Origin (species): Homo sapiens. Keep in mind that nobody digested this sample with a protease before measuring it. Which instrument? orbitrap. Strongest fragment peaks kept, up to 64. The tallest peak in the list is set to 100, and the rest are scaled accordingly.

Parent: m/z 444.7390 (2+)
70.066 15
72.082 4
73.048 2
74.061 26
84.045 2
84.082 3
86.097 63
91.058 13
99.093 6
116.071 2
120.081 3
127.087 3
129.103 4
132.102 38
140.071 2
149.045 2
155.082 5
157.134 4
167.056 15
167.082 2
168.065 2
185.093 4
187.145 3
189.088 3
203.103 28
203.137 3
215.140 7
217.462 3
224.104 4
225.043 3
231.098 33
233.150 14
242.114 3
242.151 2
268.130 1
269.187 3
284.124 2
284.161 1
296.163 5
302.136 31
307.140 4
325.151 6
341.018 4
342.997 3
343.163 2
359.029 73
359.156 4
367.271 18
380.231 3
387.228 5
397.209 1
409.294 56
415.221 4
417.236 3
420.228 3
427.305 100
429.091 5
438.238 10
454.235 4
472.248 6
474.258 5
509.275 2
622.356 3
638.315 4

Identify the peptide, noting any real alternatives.
TEAIGPSTI
Probability correct: 99%

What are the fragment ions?
132.102 y1, 233.150 y2, 417.236 y4, 474.258 y5, 231.098 b2, 302.136 b3, 415.221 b4, 215.140 y2-18, 284.124 b3-18, 397.209 b4-18, 454.235 b5-18, 638.315 b7-18, 74.061 a1, 203.103 a2, 387.228 a4, 127.087 int(GP-28), 155.082 int(GP), 167.082 int(PS-18), 185.093 int(PS), 189.088 int(ST), 224.104 int(GPS-18), 242.114 int(GPS), 242.151 int(AIG), 343.163 int(GPST), 70.066 Imm-P, 84.045 Imm-E-18, 86.097 Imm-L/I

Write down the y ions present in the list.
y1, y2, y4 and y5.

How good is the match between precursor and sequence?
The calculated m/z is 444.7373, so the error is +3.9 ppm.